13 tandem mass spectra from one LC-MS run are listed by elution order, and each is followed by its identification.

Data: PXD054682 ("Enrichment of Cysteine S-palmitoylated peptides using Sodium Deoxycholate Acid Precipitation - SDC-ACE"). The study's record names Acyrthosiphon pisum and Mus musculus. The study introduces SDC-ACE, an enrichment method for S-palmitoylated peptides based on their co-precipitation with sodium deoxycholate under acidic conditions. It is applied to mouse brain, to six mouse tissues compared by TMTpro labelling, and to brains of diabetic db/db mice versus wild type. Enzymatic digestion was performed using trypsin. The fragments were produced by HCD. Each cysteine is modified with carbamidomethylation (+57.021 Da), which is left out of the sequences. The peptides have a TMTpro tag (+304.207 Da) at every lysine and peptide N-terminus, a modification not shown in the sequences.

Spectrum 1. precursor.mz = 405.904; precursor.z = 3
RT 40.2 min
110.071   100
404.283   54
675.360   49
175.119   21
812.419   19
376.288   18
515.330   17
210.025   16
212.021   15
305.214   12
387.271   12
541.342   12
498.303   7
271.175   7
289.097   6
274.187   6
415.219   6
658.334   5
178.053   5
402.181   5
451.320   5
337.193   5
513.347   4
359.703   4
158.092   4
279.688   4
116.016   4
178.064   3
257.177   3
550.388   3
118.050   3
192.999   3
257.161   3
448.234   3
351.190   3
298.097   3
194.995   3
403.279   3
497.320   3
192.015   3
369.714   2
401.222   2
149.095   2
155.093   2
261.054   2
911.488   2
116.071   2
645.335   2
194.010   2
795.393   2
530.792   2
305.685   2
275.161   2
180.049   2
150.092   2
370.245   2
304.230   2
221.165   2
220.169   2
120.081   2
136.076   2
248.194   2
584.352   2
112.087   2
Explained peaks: 175.119 y_1 +R, 274.187 y_2 +V, 387.271 y_3 +L, 515.330 y_4 +Q, 675.360 y_5 +C, 812.419 y_6 +H, 404.283 b_1 +V, 541.342 b_2 +H, 271.175 b_2^2, 351.190 b_3^2 +C, 415.219 b_4^2 +Q, 158.092 y_1-NH3, 257.161 y_2-NH3, 370.245 y_3-NH3, 497.320 y_4-H2O, 498.303 y_4-NH3, 658.334 y_5-NH3, 795.393 y_6-NH3, 376.288 a_1, 513.347 a_2, 289.097 internal-CQ, 298.097 internal-HC, 402.181 internal-CQL, 110.071 H immonium, 112.087 R-NH3 immonium, 305.214 cleaved tag
Best hit: VHCQLVR, probability 0.99
Bond coverage: 6 of 6

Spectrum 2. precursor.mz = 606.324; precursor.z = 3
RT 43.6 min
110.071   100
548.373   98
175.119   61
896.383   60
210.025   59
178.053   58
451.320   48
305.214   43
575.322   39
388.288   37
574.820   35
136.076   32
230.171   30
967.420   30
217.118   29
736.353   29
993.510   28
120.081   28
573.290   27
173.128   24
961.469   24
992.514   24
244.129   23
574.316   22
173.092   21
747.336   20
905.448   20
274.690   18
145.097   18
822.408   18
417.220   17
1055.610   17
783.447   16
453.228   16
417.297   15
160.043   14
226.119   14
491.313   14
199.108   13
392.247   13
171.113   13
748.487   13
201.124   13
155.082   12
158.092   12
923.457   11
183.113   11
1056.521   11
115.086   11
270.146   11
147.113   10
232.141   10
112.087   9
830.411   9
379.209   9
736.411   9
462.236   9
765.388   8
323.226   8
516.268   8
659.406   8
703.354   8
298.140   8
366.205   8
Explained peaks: 451.320 y_1 +K, 548.373 y_2 +P, 274.690 y_2^2, 392.247 b_1 +S, 491.313 b_2 +V, 765.388 b_4 +NC, 822.408 b_5 +G, 923.457 b_6 +T, 659.406 y_3-NH3, 905.448 b_6-H2O, 305.214 cleaved tag
Best hit: SVNCGTM[Oxidation]AQPK, probability 0.99
Bond coverage: 7 of 10

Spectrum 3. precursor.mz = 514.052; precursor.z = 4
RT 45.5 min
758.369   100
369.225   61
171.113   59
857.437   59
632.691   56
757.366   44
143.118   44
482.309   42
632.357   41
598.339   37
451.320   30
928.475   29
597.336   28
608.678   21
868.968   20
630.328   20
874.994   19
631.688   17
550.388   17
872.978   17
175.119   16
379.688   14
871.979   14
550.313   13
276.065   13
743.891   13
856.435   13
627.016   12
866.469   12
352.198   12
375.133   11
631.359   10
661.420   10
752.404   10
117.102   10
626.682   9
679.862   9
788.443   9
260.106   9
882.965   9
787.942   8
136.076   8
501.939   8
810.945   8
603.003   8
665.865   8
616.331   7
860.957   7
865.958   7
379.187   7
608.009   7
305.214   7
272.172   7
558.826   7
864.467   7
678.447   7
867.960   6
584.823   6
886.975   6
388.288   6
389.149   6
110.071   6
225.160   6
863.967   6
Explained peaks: 451.320 y_1 +K, 550.388 y_2 +V, 678.447 y_3 +Q, 558.826 b_6^2, 752.404 b_9^2 +CVQ, 501.939 b_9^3, 661.420 y_3-NH3, 550.313 b_6-NH3^2, 630.328 b_7-NH3^2, 679.862 b_8-NH3^2, 743.891 b_9-NH3^2, 305.214 cleaved tag
Best hit: ERLERQCVQVK, probability 0.90
Bond coverage: 4 of 10

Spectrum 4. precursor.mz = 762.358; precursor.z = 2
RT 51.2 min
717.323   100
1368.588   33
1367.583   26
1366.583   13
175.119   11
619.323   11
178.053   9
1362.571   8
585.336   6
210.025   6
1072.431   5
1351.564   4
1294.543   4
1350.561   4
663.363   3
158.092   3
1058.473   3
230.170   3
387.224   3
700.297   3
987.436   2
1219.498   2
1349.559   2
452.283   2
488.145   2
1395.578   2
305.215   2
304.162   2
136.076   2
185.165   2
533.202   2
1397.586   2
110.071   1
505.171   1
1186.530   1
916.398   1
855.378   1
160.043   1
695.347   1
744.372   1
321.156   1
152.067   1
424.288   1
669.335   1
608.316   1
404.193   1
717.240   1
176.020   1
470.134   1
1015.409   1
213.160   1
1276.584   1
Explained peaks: 175.119 y_1 +R, 608.316 y_5, 695.347 y_6 +S, 855.378 y_7 +C, 1015.409 y_8 +C, 1072.431 y_9 +G, 452.283 b_1 +F, 669.335 b_3 +GC, 916.398 b_5 +CS, 987.436 b_6 +A, 1058.473 b_7 +A, 1186.530 b_8 +Q, 158.092 y_1-NH3, 321.156 y_2-NH3, 424.288 a_1, 136.076 Y immonium, 305.215 cleaved tag
Best hit: FGCCSAAQYR, probability 0.90
Bond coverage: 9 of 9

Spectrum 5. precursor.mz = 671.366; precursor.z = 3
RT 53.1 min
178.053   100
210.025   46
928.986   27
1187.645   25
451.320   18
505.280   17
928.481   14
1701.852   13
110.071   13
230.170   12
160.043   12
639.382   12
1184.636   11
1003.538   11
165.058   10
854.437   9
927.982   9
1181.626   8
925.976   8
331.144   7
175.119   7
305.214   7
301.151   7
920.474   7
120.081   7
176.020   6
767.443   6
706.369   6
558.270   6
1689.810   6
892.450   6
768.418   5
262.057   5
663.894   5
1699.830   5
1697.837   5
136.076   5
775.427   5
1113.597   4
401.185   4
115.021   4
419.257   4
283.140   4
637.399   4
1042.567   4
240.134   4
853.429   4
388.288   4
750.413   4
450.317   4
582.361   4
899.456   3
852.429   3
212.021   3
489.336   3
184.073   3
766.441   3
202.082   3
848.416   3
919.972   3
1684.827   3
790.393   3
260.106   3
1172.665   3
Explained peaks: 451.320 y_1 +K, 505.280 y_5^2, 419.257 b_1 +N, 775.427 b_4 +LNE, 1003.538 b_6 +LD, 305.214 cleaved tag
Best hit: NLNELDQRCNK, probability 0.90
Bond coverage: 4 of 10

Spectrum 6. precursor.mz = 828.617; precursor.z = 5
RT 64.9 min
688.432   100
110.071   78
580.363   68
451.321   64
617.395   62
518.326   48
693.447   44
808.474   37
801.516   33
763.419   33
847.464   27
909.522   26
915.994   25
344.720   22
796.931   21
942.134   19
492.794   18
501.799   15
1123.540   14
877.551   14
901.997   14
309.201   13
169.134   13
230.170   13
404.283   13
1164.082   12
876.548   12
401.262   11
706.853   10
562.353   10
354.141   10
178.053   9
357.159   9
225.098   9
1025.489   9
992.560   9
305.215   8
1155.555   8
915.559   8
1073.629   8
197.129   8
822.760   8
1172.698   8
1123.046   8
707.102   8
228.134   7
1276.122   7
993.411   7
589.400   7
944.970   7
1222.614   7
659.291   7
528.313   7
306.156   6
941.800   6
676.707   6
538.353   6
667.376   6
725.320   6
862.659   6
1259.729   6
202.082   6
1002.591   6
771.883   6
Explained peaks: 451.321 y_1 +K, 580.363 y_2 +E, 693.447 y_3 +L, 808.474 y_4 +D, 909.522 y_5 +T, 404.283 b_1 +V, 518.326 b_2 +N, 617.395 b_3 +V, 688.432 b_4 +A, 801.516 b_5 +L, 915.559 b_6 +N, 1002.591 b_7 +S, 1073.629 b_8 +A, 1172.698 b_9 +V, 1259.729 b_10 +S, 763.419 b_12^2 +HE, 847.464 b_14^2 +PA, 915.994 b_15^2 +H, 941.800 b_24^3, 562.353 y_2-H2O, 992.560 y_6-CH4SO, 589.400 a_3, 169.134 internal-PV-CO, 197.129 internal-PV, 202.082 internal-NS, 225.098 internal-SH, 228.134 internal-LN, 306.156 internal-PAH, 354.141 internal-SHE, 357.159 internal-PVC, 110.071 H immonium, 305.215 cleaved tag, 942.134 b_24^3 M+1
Best hit: VNVALNSAVSHEPAHPVCPESHGEIM[Oxidation]M[Oxidation]TDLEK, probability 0.98
Bond coverage: 19 of 31

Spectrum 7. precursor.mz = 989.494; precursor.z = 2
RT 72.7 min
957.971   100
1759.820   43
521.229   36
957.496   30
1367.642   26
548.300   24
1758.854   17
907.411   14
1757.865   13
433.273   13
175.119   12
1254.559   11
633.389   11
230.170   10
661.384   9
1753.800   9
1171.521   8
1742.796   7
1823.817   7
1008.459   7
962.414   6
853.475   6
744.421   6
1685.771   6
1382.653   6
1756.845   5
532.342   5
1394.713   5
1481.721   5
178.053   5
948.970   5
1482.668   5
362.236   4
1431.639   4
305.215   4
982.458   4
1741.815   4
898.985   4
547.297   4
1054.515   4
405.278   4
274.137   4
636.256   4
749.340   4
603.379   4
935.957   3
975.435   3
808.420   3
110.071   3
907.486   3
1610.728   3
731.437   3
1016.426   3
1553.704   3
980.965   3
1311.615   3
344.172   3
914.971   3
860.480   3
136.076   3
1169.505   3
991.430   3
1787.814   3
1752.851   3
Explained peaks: 175.119 y_1 +R, 433.273 b_1 +Q, 532.342 b_2 +V, 603.379 b_3 +A, 731.437 b_4 +Q, 860.480 b_5 +E, 1054.515 y_8-CH4SO, 1311.615 y_10-CH4SO, 1382.653 y_11-CH4SO, 1481.721 y_12-CH4SO, 405.278 a_1, 957.496 precursor-CH4SO^2, 305.215 cleaved tag
Best hit: QVAQEQFFLM[Oxidation]CTR, probability 0.90
Bond coverage: 6 of 12

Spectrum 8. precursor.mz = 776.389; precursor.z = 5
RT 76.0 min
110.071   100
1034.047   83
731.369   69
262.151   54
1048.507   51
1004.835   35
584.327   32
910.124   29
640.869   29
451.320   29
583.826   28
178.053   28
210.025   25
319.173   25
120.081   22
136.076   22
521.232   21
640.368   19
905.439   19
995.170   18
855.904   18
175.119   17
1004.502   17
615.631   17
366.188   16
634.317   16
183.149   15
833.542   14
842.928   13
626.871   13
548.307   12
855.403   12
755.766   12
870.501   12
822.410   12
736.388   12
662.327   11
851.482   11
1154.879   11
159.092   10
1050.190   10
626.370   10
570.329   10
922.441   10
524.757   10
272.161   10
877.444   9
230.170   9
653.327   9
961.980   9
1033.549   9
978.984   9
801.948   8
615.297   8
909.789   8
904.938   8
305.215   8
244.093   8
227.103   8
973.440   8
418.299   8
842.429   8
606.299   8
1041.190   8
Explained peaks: 175.119 y_1 +R, 262.151 y_2 +S, 319.173 y_3 +G, 521.232 y_5 +SD, 634.317 y_6 +L, 731.369 y_7 +P, 366.188 y_7^2, 855.403 y_15^2, 904.938 y_16^2 +V, 418.299 b_1 +L, 736.388 b_10^2, 842.429 b_12^2 +PD, 922.441 b_13^2 +C, 615.297 b_13^3, 978.984 b_14^2 +L, 909.789 b_21^3, 272.161 internal-VAT, 110.071 H immonium, 159.092 W immonium, 305.215 cleaved tag, 615.631 b_13^3 M+1, 842.928 b_12^2 M+1, 855.904 y_15^2 M+1
Best hit: LTEACAHLRDPDCLLVATDRDPWHPLSDGSR, probability 0.90
Bond coverage: 14 of 30

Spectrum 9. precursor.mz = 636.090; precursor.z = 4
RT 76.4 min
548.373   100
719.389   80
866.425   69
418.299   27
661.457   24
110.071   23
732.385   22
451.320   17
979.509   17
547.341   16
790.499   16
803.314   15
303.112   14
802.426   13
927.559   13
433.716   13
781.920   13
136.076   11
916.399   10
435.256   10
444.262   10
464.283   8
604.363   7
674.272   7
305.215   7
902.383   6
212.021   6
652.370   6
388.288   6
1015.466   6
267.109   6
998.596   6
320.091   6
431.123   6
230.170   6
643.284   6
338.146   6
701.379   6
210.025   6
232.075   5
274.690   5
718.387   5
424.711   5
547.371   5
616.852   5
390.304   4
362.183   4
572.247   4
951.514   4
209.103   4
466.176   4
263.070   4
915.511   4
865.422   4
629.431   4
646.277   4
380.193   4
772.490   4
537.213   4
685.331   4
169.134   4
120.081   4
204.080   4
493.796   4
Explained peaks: 451.320 y_1 +K, 548.373 y_2 +P, 274.690 y_2^2, 661.457 y_3 +L, 790.499 y_4 +E, 927.559 y_5 +H, 464.283 y_5^2, 998.596 y_6 +A, 616.852 y_8^2 +AY, 652.370 y_9^2 +A, 732.385 y_10^2 +C, 781.920 y_11^2 +V, 418.299 b_1 +I, 547.341 b_2 +E, 604.363 b_3 +G, 719.389 b_4 +D, 866.425 b_5 +M[Oxidation], 979.509 b_6 +I, 772.490 y_4-H2O, 701.379 b_4-H2O, 802.426 b_5-CH4SO, 915.511 b_6-CH4SO, 390.304 a_1, 951.514 a_6, 204.080 internal-CA-CO, 209.103 internal-AH, 232.075 internal-CA, 263.070 internal-DM[Oxidation], 267.109 internal-HE, 303.112 internal-CAA, 320.091 internal-GDM[Oxidation], 338.146 internal-AHE, 362.183 internal-HEL-H2O, 380.193 internal-HEL, 466.176 internal-CAAY, 110.071 H immonium, 136.076 Y immonium, 305.215 cleaved tag
Best hit: IEGDM[Oxidation]IVCAAYAHELPK, probability 0.99
Bond coverage: 15 of 16

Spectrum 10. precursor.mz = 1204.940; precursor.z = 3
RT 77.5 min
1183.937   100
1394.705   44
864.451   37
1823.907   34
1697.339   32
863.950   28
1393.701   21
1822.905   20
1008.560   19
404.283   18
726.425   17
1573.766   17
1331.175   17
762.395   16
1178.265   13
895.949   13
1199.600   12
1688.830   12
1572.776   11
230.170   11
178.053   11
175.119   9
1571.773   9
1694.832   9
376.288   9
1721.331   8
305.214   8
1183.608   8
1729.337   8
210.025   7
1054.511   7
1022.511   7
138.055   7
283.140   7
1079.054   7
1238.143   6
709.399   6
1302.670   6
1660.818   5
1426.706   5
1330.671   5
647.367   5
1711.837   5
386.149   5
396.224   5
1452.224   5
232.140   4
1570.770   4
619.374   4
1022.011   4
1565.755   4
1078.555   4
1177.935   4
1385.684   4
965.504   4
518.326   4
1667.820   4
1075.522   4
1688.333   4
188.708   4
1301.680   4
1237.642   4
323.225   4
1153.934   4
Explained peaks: 175.119 y_1 +R, 232.140 y_2 +G, 726.425 y_7, 1008.560 y_10 +PGQ, 1393.701 y_13 +PCQ, 1822.905 y_17, 1237.642 y_23^2, 404.283 b_1 +V, 518.326 b_2 +N, 647.367 b_3 +E, 762.395 b_4 +D, 895.949 b_13^2, 709.399 y_7-NH3, 1075.522 b_7-CH4SO, 376.288 a_1, 619.374 a_3, 1183.608 precursor-CH4SO^3, 283.140 internal-QPG, 386.149 internal-PCQ, 396.224 internal-PGQL, 305.214 cleaved tag, 1238.143 y_23^2 M+1, 1823.907 y_17 M+1
Best hit: VNEDTM[Oxidation]ELIRGPDGVCIPCQPGQPGQLVGR, probability 0.90
Bond coverage: 11 of 29

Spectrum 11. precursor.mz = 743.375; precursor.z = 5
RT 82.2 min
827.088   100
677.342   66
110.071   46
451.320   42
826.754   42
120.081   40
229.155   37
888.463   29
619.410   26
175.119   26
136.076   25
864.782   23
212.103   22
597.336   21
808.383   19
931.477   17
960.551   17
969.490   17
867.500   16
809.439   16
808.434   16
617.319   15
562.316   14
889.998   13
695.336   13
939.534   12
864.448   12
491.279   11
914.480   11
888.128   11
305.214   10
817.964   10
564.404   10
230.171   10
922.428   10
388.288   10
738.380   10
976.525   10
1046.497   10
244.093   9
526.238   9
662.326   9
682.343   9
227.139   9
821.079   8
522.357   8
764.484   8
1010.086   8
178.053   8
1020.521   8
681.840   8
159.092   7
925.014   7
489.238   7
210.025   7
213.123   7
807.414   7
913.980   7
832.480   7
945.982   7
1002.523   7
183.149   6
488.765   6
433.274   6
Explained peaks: 175.119 y_1 +R, 617.319 y_10^2, 681.840 y_11^2 +E, 738.380 y_12^2 +L, 913.980 y_15^2 +TIH, 826.754 y_21^3, 864.448 y_22^3 +L, 888.128 y_23^3 +A, 491.279 b_2 +DA, 562.316 b_3 +A, 677.342 b_4 +D, 808.383 b_5 +M, 922.428 b_6 +N, 1046.497 y_8-NH3, 110.071 H immonium, 120.081 F immonium, 159.092 W immonium, 305.214 cleaved tag, 682.343 y_11^2 M+1, 827.088 y_21^3 M+1, 864.782 y_22^3 M+1, 888.463 y_23^3 M+1, 914.480 y_15^2 M+1
Best hit: DAADMNEALPGERPDTIHLEGLPCRWFAAR, probability 0.90
Bond coverage: 13 of 29

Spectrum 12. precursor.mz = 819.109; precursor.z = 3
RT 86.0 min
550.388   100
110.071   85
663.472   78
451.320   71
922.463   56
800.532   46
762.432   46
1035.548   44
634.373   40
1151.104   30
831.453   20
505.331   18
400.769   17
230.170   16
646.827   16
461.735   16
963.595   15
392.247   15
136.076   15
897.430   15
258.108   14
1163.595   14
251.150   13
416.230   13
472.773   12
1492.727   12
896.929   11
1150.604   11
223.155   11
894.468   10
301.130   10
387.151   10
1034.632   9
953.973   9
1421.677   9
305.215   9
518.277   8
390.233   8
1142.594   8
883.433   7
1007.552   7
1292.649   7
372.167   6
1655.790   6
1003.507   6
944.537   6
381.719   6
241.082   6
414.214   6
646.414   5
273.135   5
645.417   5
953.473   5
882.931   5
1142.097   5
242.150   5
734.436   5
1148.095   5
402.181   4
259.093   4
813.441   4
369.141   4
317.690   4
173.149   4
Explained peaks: 451.320 y_1 +K, 550.388 y_2 +V, 663.472 y_3 +L, 800.532 y_4 +H, 400.769 y_4^2, 963.595 y_5 +Y, 1034.632 y_6 +A, 392.247 b_1 +S, 505.331 b_2 +L, 634.373 b_3 +E, 762.432 b_4 +Q, 922.463 b_5 +C, 1035.548 b_6 +I, 1163.595 b_7 +Q, 1292.649 b_8 +E, 1492.727 b_10 +EA, 1655.790 b_11 +Y, 896.929 b_12^2 +H, 953.473 b_13^2 +L, 734.436 a_4, 894.468 a_5, 1007.552 a_6, 813.441 precursor-NH3^3, 223.155 internal-HL-CO, 241.082 internal-EE-H2O, 242.150 internal-IQ, 251.150 internal-HL, 258.108 internal-EQ, 259.093 internal-EE, 273.135 internal-YH-CO, 301.130 internal-YH, 369.141 internal-QEE-H2O, 372.167 internal-AYH, 387.151 internal-QEE, 402.181 internal-QCI, 414.214 internal-YHL, 110.071 H immonium, 136.076 Y immonium, 305.215 cleaved tag, 897.430 b_12^2 M+1, 953.973 b_13^2 M+1
Best hit: SLEQCIQEEAYHLVK, probability 0.99
Bond coverage: 14 of 14

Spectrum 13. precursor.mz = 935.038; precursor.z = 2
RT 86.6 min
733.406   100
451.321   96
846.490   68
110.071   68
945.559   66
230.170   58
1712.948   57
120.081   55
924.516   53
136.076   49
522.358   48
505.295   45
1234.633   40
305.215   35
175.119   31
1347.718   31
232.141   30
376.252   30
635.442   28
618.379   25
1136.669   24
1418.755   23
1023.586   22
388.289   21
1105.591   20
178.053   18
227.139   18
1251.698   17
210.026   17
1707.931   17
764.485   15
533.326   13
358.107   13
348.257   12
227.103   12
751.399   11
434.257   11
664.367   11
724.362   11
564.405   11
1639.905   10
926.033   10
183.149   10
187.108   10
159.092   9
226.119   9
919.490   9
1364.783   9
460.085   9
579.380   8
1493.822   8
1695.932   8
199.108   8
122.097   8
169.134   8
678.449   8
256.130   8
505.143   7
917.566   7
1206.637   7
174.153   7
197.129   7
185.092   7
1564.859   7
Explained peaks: 451.321 y_1 +K, 522.358 y_2 +A, 635.442 y_3 +L, 764.485 y_4 +E, 924.516 y_5 +C, 1023.586 y_6 +V, 1136.669 y_7 +L, 1251.698 y_8 +D, 1364.783 y_9 +I, 1493.822 y_10 +E, 376.252 b_1 +A, 505.295 b_2 +E, 618.379 b_3 +I, 733.406 b_4 +D, 846.490 b_5 +L, 945.559 b_6 +V, 1105.591 b_7 +C, 1234.633 b_8 +E, 1347.718 b_9 +L, 1418.755 b_10 +A, 348.257 a_1, 917.566 a_6, 1206.637 a_8, 926.033 precursor-H2O^2, 305.215 cleaved tag
Best hit: AEIDLVCELAK, probability 0.99
Bond coverage: 10 of 10